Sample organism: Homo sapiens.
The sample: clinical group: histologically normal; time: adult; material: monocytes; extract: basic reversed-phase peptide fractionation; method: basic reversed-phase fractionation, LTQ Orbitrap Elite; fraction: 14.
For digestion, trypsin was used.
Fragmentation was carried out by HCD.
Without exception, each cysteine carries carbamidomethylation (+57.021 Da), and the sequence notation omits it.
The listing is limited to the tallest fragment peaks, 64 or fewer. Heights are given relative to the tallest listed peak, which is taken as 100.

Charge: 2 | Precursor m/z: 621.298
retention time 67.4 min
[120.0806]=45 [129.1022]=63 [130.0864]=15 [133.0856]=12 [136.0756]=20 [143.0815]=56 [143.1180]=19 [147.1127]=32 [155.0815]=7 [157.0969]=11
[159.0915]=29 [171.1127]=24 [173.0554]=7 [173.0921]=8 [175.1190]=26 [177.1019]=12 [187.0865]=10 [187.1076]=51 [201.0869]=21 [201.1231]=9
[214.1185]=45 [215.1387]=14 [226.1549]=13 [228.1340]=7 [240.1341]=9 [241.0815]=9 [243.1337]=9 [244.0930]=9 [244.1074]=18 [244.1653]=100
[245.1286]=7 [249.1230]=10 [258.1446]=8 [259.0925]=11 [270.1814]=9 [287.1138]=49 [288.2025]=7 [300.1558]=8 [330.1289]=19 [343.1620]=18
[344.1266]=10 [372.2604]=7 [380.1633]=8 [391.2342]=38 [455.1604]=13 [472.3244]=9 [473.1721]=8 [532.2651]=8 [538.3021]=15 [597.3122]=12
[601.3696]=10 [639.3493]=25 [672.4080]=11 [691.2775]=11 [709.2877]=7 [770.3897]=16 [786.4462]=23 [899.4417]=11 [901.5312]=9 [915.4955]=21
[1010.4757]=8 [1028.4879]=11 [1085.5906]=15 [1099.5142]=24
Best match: [Carbamyl]-VAEEMTFFPK
ID confidence: 99%
Mods: carbamylation on the N-terminus | Elemental formula: C57H84N12O17S | Calculated mass: 1240.5798 Da | Matched intensity: 45% | Bonds covered: 9 of 9 | Source protein: Torsin-1A (TOR1A, O14656) | Position in protein: 300-309 | Observed mass: 1240.581 Da | Residues the ladder does not order: none
Peak annotations:
[120.0806]=45 [imm. F] [129.1022]=63 [y1-H2O] [130.0864]=15 [y1-NH3] [133.0856]=12 [?] [136.0756]=20 [?] [143.0815]=56 [b1] [143.1180]=19 [?] [147.1127]=32 [y1] [155.0815]=7 [?] [157.0969]=11 [?]
[159.0915]=29 [?] [171.1127]=24 [?] [173.0554]=7 [?] [173.0921]=8 [?] [175.1190]=26 [?] [177.1019]=12 [?] [187.0865]=10 [?] [187.1076]=51 [?] [201.0869]=21 [?] [201.1231]=9 [?]
[214.1185]=45 [b2] [215.1387]=14 [?] [226.1549]=13 [y2-H2O] [228.1340]=7 [?] [240.1341]=9 [?] [241.0815]=9 [?] [243.1337]=9 [?] [244.0930]=9 [?] [244.1074]=18 [?] [244.1653]=100 [y2]
[245.1286]=7 [?] [249.1230]=10 [?] [258.1446]=8 [?] [259.0925]=11 [?] [270.1814]=9 [?] [287.1138]=49 [?] [288.2025]=7 [?] [300.1558]=8 [?] [330.1289]=19 [int. AEE] [343.1620]=18 [b3]
[344.1266]=10 [?] [372.2604]=7 [?] [380.1633]=8 [int. MTF] [391.2342]=38 [y3] [455.1604]=13 [?] [472.3244]=9 [?] [473.1721]=8 [?] [532.2651]=8 [?] [538.3021]=15 [y4] [597.3122]=12 [?]
[601.3696]=10 [?] [639.3493]=25 [y5] [672.4080]=11 [?] [691.2775]=11 [?] [709.2877]=7 [?] [770.3897]=16 [y6] [786.4462]=23 [?] [899.4417]=11 [?] [901.5312]=9 [?] [915.4955]=21 [?]
[1010.4757]=8 [?] [1028.4879]=11 [?] [1085.5906]=15 [?] [1099.5142]=24 [y9]